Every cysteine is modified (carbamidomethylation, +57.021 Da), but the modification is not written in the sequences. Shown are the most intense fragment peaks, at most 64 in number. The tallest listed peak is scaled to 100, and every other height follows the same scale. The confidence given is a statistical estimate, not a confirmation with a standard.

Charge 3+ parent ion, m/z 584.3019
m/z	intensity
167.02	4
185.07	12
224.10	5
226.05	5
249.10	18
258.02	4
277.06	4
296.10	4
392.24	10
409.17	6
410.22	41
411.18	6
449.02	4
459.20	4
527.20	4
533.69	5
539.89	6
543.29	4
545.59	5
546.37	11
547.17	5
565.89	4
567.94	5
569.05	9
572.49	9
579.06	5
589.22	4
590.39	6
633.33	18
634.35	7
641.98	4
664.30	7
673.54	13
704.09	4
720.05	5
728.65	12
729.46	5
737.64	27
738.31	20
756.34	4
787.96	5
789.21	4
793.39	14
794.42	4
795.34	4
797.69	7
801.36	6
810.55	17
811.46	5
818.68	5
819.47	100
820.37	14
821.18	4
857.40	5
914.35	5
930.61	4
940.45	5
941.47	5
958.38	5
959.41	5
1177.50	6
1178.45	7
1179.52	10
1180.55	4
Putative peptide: IYER(+10.01)PSTTCSK(+8.01)PQR(+10.01) (confident)
Mods: a heavy SILAC label on R4, a heavy SILAC label on K11 and a heavy SILAC label on R14
Mass error: +0.7 ppm
Bonds covered: 12 of 13
Protein's organism: Homo sapiens
Annotated peaks:
167.02	4	?
185.07	12	y1
224.10	5	?
226.05	5	?
249.10	18	a2
258.02	4	?
277.06	4	b2
296.10	4	y2-NH3
392.24	10	y3-H2O
409.17	6	?
410.22	41	y3
411.18	6	y3 M+1
449.02	4	?
459.20	4	?
527.20	4	?
533.69	5	?
539.89	6	?
543.29	4	?
545.59	5	?
546.37	11	y4
547.17	5	?
565.89	4	?
567.94	5	?
569.05	9	?
572.49	9	?
579.06	5	?
589.22	4	?
590.39	6	y10 2+
633.33	18	y5
634.35	7	y5 M+1
641.98	4	?
664.30	7	?
673.54	13	y11 2+
704.09	4	?
720.05	5	b12 2+
728.65	12	?
729.46	5	?
737.64	27	y12 2+
738.31	20	?
756.34	4	b6
787.96	5	?
789.21	4	?
793.39	14	y6
794.42	4	y6 M+1
795.34	4	?
797.69	7	?
801.36	6	?
810.55	17	y13-H2O 2+
811.46	5	?
818.68	5	?
819.47	100	y13 2+
820.37	14	?
821.18	4	?
857.40	5	b7
914.35	5	?
930.61	4	?
940.45	5	b8-H2O
941.47	5	b8-NH3
958.38	5	b8
959.41	5	?
1177.50	6	?
1178.45	7	?
1179.52	10	y10
1180.55	4	y10 M+1

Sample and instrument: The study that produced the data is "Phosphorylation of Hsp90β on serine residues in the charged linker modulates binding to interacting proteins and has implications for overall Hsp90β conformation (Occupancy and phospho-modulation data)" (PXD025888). The sample derives from Homo sapiens. These spectra were measured on Orbitrap Fusion. Fragments were measured at unit resolution, so match them within 0.5 m/z.